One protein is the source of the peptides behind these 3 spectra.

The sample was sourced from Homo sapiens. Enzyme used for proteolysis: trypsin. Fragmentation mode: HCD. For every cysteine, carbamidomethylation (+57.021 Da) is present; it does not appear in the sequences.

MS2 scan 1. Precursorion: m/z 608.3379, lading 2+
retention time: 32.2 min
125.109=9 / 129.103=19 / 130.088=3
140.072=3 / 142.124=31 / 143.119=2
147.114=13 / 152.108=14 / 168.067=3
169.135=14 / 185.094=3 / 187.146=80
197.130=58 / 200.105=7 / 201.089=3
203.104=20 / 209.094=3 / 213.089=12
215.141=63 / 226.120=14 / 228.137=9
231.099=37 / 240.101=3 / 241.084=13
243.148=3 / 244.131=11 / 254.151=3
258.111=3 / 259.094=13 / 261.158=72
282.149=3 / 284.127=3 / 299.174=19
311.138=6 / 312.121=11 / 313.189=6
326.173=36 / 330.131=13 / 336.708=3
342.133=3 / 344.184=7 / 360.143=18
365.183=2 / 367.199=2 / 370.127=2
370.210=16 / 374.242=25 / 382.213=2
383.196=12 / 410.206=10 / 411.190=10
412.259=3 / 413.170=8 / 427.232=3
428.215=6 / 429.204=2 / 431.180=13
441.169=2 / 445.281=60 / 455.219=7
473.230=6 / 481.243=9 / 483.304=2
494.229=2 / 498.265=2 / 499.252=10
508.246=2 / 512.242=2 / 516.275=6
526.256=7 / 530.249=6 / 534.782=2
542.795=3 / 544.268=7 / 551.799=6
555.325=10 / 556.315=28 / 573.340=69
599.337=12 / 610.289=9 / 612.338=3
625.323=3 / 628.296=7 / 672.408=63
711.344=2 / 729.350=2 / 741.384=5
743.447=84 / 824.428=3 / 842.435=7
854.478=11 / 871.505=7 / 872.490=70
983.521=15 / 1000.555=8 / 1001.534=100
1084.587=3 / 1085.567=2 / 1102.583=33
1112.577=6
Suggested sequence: LTEQ(+0.98)AVQAINK
Reliability: 0.99
Fragment assignments: 129.103 -> y1-H2O, 130.088 -> y1-NH3, 147.114 -> y1, 187.146 -> a2, 197.130 -> b2-H2O, 200.105 -> int QA, 201.089 -> int Q(+0.98)A, 203.104 -> int TE-CO, 213.089 -> int TE-H2O, 215.141 -> b2, 228.137 -> int VQ, 231.099 -> int TE, 241.084 -> int EQ(+0.98)-H2O, 243.148 -> y2-H2O, 244.131 -> y2-NH3, 259.094 -> int EQ(+0.98), 261.158 -> y2, 299.174 -> int AVQ, 312.121 -> int EQ(+0.98)A-H2O, 313.189 -> int QAI, 326.173 -> b3-H2O, 330.131 -> int EQ(+0.98)A, 336.708 -> y6++, 342.133 -> int TEQ(+0.98)-H2O, 344.184 -> b3, 360.143 -> int TEQ(+0.98), 370.210 -> int AVQA, 374.242 -> y3, 412.259 -> int VQAI, 427.232 -> int QAIN, 428.215 -> int Q(+0.98)AVQ, 429.204 -> int EQ(+0.98)AV, 431.180 -> int TEQ(+0.98)A, 445.281 -> y4, 455.219 -> b4-H2O, 473.230 -> b4, 526.256 -> b5-H2O, 542.795 -> y10-H2O++, 544.268 -> b5, 551.799 -> y10++, 556.315 -> y5-NH3, 573.340 -> y5, 599.337 -> precursor-H2O++, 625.323 -> b6-H2O, 672.408 -> y6, 743.447 -> y7, 824.428 -> b8-H2O, 842.435 -> b8, 872.490 -> y8, 983.521 -> y9-H2O, 1001.534 -> y9, 1102.583 -> y10

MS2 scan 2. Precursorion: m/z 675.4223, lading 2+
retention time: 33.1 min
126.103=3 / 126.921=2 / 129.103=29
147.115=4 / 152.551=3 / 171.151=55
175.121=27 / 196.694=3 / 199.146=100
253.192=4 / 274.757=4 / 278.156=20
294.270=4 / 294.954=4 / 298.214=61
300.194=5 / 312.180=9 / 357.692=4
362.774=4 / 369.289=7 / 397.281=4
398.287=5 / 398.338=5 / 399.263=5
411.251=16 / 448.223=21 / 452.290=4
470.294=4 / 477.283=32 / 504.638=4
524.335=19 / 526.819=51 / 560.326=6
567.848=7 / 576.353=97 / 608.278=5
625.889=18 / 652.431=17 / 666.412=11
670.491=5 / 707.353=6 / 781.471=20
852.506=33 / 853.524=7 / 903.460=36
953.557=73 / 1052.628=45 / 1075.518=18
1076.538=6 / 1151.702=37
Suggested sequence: VVVVTAEKIVHR
Reliability: 0.99
Fragment assignments: 171.151 -> a2, 175.121 -> y1, 199.146 -> b2, 298.214 -> b3, 300.194 -> int VVT, 312.180 -> y2, 369.289 -> a4, 397.281 -> b4, 399.263 -> int VVVT, 411.251 -> y3, 470.294 -> b9++, 477.283 -> y8++, 524.335 -> y4, 526.819 -> y9++, 567.848 -> y10-NH3++, 576.353 -> y10++, 625.889 -> y11++, 652.431 -> y5, 666.412 -> precursor-H2O++, 781.471 -> y6, 852.506 -> y7, 953.557 -> y8, 1052.628 -> y9, 1151.702 -> y10

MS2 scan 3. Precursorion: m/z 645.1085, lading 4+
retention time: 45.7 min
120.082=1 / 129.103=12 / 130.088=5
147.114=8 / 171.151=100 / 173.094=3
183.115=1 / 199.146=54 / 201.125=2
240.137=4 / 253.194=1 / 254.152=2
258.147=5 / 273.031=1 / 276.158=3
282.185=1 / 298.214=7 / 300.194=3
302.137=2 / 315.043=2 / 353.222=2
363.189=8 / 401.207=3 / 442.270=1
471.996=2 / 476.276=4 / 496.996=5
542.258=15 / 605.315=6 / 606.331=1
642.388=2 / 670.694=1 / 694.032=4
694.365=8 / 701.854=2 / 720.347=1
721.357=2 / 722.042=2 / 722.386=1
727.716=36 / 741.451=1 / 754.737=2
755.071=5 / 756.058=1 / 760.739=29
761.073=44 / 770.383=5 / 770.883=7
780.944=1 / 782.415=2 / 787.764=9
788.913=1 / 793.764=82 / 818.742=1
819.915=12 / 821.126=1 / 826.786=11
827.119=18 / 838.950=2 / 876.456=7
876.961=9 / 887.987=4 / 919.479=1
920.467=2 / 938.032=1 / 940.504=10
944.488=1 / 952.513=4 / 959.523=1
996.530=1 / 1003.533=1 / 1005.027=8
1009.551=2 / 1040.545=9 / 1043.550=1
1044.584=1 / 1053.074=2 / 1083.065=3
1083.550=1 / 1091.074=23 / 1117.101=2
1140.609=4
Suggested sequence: VVVVTAEKIVHRYYSLDELSEK
Reliability: 0.99
Fragment assignments: 129.103 -> y1-H2O, 130.088 -> y1-NH3, 147.114 -> y1, 171.151 -> a2, 173.094 -> y3-H2O++, 183.115 -> int VT-H2O, 199.146 -> b2, 201.125 -> int VT, 258.147 -> y2-H2O, 276.158 -> y2, 282.185 -> int VVT-H2O, 298.214 -> b3, 300.194 -> int VVT, 302.137 -> int TAE, 363.189 -> y3, 401.207 -> int VTAE, 442.270 -> int AEKI, 476.276 -> y4, 605.315 -> y5, 694.032 -> y17+++, 694.365 -> y17+++ iso1, 701.854 -> y11++, 720.347 -> y6, 727.716 -> y18+++, 760.739 -> y19+++, 761.073 -> y19+++ iso1, 770.383 -> y12++, 770.883 -> y12++ iso1, 793.764 -> y20+++, 819.915 -> y13++, 826.786 -> y21+++, 827.119 -> y21+++ iso1, 876.456 -> y14++, 876.961 -> y14++ iso1, 920.467 -> y8, 940.504 -> y15++, 1005.027 -> y16++, 1040.545 -> y17++, 1091.074 -> y18++, 1140.609 -> y19++

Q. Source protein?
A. Serine/threonine-protein phosphatase CPPED1 (CPPED1, Q9BRF8).

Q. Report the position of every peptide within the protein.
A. LTEQAVQAINK (67-77), VVVVTAEKIVHR (280-291), VVVVTAEKIVHRYYSLDELSEK (280-301).

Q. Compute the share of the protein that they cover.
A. That is 33 of 314 residues, so 11%.